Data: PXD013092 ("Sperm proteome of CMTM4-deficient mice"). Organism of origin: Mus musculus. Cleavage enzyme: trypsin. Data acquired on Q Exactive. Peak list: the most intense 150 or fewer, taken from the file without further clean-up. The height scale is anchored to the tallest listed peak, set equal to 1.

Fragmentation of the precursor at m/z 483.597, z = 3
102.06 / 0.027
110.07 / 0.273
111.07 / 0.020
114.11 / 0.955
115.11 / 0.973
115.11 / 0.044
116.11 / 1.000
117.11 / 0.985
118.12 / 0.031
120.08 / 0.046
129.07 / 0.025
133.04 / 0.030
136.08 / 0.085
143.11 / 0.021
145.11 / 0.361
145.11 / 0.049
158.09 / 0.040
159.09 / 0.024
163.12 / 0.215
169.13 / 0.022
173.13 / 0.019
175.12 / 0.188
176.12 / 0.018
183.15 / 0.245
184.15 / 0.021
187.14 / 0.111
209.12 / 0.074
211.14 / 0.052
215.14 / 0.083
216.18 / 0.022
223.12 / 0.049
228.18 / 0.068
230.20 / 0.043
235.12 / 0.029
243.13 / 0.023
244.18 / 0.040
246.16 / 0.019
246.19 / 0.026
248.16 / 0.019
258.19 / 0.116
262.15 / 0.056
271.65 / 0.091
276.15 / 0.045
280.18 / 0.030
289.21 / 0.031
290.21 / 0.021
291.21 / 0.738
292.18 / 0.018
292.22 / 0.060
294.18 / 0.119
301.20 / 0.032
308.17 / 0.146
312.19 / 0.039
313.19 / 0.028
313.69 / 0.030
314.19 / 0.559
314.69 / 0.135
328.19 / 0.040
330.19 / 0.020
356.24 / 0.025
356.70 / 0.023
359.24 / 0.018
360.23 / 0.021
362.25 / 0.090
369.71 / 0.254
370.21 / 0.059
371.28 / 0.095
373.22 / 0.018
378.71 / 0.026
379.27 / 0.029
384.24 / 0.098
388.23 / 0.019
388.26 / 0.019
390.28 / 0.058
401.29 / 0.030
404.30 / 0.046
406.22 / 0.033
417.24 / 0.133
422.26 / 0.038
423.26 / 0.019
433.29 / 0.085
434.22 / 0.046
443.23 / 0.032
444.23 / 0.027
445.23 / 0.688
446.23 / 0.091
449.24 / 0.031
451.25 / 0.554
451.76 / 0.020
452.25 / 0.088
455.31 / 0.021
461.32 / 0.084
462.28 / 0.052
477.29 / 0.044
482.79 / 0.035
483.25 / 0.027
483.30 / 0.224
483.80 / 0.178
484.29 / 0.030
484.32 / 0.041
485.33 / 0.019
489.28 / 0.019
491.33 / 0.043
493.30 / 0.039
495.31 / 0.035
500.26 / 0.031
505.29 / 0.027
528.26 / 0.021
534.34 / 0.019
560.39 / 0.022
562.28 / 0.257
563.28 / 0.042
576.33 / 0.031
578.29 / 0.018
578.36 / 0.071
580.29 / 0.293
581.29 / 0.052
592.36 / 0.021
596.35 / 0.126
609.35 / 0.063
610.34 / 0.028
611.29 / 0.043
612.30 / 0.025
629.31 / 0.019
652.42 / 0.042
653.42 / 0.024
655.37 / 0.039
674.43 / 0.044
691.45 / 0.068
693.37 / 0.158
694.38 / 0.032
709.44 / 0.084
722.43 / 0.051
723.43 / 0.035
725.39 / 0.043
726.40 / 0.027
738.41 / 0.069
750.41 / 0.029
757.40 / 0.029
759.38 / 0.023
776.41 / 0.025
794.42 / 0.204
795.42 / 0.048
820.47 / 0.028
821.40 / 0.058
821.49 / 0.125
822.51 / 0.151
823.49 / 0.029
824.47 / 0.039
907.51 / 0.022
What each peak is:
ion	m/z
reporter ion	116.11
reporter ion	117.11
reporter ion	115.11
reporter ion	114.11
y(1)	291.21
b(2)	445.23
y(2)	451.25
whole tag	145.11
y(3)	580.29
imm(H)	110.07
y(3)-H2O	562.28
b(5)-H2O 2+	369.71
internal PL-CO	183.15
y(5)	794.42
y(4)	693.37
b(1)	308.17
a(2)	417.24
internal PLT-H2O	294.18
internal LT-CO	187.14
b(2) 13C	446.23
b(3) 2+	271.65
y(2) 13C	452.25
imm(Y)	136.08
internal LT	215.14
b(5)-H2O	738.41
y(1) 13C	292.22
b(5)-H2O 2+ 13C	370.21
internal PL	211.14
y(3) 13C	581.29
b(2) 2+	223.12
y(5) 13C	795.42
y(2)-NH3	434.22
reporter ion	115.11
y(3)-H2O 13C	563.28
b(4) 2+	328.19
internal PLT	312.19
b(4)	655.37
y(4) 13C	694.38
reporter ion 13C	118.12
imm(C(cam))	133.04
a(1)	280.18
internal HP	235.12
imm(E)	102.06
b(5) 2+	378.71
y(5)-H2O	776.41
internal LE	243.13
y(6)	907.51
internal PL-CO 13C	184.15
imm(H) 13C	111.07
Leading candidate: [iTRAQ4plex]-YHPLTLEC[Carbamidomethyl]K[iTRAQ4plex]
Estimated probability: 99%
Runners-up: nothing close
Modifications: an iTRAQ 4-plex tag on the N-terminus, carbamidomethylation on C8 and an iTRAQ 4-plex tag on K9
Calculated mass: 1447.7737 Da
Bond coverage: 8 of 8
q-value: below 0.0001
Species: Mus musculus